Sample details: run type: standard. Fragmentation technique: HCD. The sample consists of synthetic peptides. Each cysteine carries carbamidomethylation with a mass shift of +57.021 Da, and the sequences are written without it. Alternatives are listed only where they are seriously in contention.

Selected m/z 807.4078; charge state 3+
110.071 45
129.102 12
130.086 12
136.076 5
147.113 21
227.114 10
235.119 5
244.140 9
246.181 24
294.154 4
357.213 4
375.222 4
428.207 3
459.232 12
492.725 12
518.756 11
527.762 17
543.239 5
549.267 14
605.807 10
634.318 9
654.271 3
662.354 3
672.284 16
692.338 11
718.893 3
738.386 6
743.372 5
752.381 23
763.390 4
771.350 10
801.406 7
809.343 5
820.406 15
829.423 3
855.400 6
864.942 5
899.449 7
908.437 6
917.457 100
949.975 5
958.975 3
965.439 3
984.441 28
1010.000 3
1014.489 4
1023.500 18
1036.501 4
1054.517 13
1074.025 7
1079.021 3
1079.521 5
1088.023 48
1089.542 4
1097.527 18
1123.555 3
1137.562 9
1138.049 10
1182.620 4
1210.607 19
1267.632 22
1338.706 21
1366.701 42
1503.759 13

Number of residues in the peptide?
Peptide length = 22 residues.

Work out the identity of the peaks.
147.113 [y1 +K], 246.181 [y2 +V], 375.222 [y3 +E], 763.390 [y7], 820.406 [y8 +G], 917.457 [y9 +P], 459.232 [y9++], 1054.517 [y10 +H], 527.762 [y10++], 662.354 [y13++ +LGV], 718.893 [y14++ +L], 244.140 [b2 +SR], 692.338 [b6], 855.400 [b7 +Y], 428.207 [b7++], 984.441 [b8 +E], 492.725 [b8++], 1097.527 [b9 +L], 549.267 [b9++], 1210.607 [b10 +L], 605.807 [b10++], 1267.632 [b11 +G], 634.318 [b11++], 1366.701 [b12 +V], 1503.759 [b13 +H], 752.381 [b13++], 829.423 [b15++ +PG], 864.942 [b16++ +A], 958.975 [b18++ +ST], 1023.500 [b19++ +E], 1088.023 [b20++ +E], 1137.562 [b21++ +V], 129.102 [y1-H2O], 130.086 [y1-NH3], 357.213 [y3-H2O], 294.154 [y5-H2O++], 899.449 [y9-H2O], 1036.501 [y10-H2O], 518.756 [y10-H2O++], 227.114 [b2-NH3], 1079.521 [b9-H2O], 743.372 [b13-H2O++], 949.975 [b18-H2O++], 1014.489 [b19-H2O++], 1079.021 [b20-H2O++], 1182.620 [a10], 1338.706 [a12], 801.406 [precursor-H2O+++], 235.119 [int HP], 543.239 [int PGASTE], 110.071 [immonium H], 136.076 [immonium Y]

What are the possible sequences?
SRPSTYYELLGVHPGASTEEVK [0.99]

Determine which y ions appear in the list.
y1, y2, y3, y7, y8, y9, y10, y13 and y14.

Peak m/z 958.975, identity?
At m/z 958.975 the ion is b18++, which denotes the first 18 residues (SRPSTYYELLGVHPGAST), charge 2+.

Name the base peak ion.
The ion observed at m/z 917.457 is y9. It represents the last 9 residues (PGASTEEVK), charge 1+.